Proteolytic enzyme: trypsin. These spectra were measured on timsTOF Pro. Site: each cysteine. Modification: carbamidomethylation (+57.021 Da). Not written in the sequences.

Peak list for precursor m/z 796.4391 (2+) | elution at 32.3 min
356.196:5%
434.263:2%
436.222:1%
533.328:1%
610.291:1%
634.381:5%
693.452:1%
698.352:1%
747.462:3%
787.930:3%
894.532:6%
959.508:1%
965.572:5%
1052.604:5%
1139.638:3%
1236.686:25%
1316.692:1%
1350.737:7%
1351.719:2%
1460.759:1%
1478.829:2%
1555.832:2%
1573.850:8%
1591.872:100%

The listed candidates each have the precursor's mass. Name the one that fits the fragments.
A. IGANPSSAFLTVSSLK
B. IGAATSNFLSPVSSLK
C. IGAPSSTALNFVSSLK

Option A, IGANPSSAFLTVSSLK. Ion matches (b and y): 12 for A, 3 for B and 3 for C.

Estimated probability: 99%
Peak annotations: 434.263 = y4 | 533.328 = y5 | 634.381 = y6 | 747.462 = y7 | 894.532 = y8 | 965.572 = y9 | 1052.604 = y10 | 1139.638 = y11 | 1236.686 = y12 | 1350.737 = y13 | 356.196 = b4 | 698.352 = b8 | 436.222 = b5-NH3 | 610.291 = b7-NH3 | 787.930 = precursor-NH3^2 | 1591.872 = precursor